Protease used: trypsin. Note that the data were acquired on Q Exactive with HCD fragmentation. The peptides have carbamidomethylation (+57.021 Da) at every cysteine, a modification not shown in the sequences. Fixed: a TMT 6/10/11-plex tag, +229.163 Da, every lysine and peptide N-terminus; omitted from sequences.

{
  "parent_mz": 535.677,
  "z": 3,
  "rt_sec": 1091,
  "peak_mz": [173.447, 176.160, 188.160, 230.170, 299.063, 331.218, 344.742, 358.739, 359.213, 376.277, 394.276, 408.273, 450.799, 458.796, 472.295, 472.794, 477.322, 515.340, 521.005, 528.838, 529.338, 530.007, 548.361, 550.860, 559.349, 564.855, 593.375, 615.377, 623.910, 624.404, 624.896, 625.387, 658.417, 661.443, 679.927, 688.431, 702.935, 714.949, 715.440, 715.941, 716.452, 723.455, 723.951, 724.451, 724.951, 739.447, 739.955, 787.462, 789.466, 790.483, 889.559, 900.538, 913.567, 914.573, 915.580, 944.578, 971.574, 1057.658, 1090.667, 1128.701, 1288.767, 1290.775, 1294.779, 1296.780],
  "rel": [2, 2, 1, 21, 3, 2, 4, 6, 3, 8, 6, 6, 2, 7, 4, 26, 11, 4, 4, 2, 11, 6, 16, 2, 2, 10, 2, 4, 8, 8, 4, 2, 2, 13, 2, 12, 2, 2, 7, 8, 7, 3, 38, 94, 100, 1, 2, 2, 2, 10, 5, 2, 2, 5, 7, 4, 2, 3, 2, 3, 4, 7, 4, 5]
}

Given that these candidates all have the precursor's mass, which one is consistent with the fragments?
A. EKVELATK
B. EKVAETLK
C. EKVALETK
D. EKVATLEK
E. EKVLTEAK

EKVELATK, option A.

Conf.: 99%
What each peak is: 376.277: y1+ +K | 477.322: y2+ +T | 548.361: y3+ +A | 661.443: y4+ +L | 790.483: y5+ +E | 889.559: y6+ +V | 623.910: y7++ +K | 359.213: b1+ +E | 358.739: b2++ +K | 408.273: b3++ +V | 944.578: b4+ +E | 472.794: b4++ | 1057.658: b5+ +L | 529.338: b5++ | 1128.701: b6+ +A | 564.855: b6++ | 615.377: b7++ +T | 331.218: a1+ | 530.007: precursor-NH3+++ | 230.170: whole tag